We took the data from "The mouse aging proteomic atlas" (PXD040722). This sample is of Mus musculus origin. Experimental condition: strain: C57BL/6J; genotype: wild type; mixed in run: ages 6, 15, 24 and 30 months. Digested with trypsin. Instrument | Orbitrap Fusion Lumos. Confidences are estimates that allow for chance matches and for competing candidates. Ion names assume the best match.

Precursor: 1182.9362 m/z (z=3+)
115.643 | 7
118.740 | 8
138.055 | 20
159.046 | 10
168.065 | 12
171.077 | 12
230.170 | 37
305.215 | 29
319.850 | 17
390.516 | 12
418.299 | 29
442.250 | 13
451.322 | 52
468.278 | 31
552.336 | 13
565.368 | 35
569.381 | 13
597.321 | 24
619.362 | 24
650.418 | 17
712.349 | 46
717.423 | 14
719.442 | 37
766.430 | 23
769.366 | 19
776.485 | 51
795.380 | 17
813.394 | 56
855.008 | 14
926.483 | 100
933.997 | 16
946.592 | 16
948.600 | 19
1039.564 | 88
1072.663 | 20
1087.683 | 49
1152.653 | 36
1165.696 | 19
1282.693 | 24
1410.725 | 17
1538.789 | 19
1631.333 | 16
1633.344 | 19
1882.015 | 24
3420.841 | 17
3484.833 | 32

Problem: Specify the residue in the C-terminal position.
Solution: Lysine (K).

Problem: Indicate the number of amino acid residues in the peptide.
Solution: Length: 25 residues.

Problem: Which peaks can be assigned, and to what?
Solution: y1 at 451.322; y2 at 565.368; y4 at 719.442; b1 at 468.278; b2 at 597.321; b3 at 712.349; b4 at 813.394; b5 at 926.483; b6 at 1039.564; b7 at 1152.653; b9 at 1410.725; b10 at 1538.789; b4-H2O at 795.380; whole tag at 305.215

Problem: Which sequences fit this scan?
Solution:
1. [+304.2071]-YEDTLLLEEQPTGENEM[+15.9949]VIM[+15.9949]RPGNK[+304.2071], probability 99%

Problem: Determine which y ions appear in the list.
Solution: y1, y2 and y4.

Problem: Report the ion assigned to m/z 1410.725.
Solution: m/z 1410.725 is assigned as b9, that is, the first 9 residues (YEDTLLLEE), charge 1+.

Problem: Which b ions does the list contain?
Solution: b1, b2, b3, b4, b5, b6, b7, b9 and b10.